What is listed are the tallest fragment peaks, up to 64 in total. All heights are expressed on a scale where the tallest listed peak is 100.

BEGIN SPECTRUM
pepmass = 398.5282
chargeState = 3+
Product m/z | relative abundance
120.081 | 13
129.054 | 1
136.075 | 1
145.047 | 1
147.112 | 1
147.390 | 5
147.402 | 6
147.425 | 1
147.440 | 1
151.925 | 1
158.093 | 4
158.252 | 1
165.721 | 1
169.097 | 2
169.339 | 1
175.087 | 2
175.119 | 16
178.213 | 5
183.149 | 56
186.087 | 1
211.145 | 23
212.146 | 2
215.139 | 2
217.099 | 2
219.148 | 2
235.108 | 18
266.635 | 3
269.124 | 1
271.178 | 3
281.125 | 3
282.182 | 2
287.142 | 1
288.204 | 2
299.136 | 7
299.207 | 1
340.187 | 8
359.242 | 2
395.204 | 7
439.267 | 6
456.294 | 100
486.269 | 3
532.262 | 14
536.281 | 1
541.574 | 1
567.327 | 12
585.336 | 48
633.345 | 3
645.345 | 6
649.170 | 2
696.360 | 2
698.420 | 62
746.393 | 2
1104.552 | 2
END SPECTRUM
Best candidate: DFNATLHYGR
Reliability: very strong
Runners-up: none in contention
Modifications: none
Elemental formula: C53H76N16O16
Calculated mass: 1192.5625 Da
Precursor error: +0.2 ppm
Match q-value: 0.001
Neutral mass: 1192.563 Da
Labelled peaks: [(120.081, "Imm-F"), (136.075, "Imm-Y"), (158.093, "y1-NH3"), (175.119, "y1"), (235.108, "a2"), (266.635, "y4++"), (395.204, "y3"), (532.262, "y4"), (645.345, "y5"), (746.393, "y6")]

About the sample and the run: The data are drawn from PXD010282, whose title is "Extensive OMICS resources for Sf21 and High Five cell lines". The study covers Spodoptera frugiperda and Trichoplusia ni. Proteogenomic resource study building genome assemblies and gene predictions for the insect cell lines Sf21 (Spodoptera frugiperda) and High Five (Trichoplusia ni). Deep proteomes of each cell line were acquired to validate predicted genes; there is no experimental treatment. The sample: strain: High Five; material: cells; extract: tryptic peptides, high pH reversed-phase prefractionated; method: MaxQuant Andromeda peak list, HCD FTMS. Digest: trypsin. Fragments with a clear isotope pattern were recalculated as singly charged ions.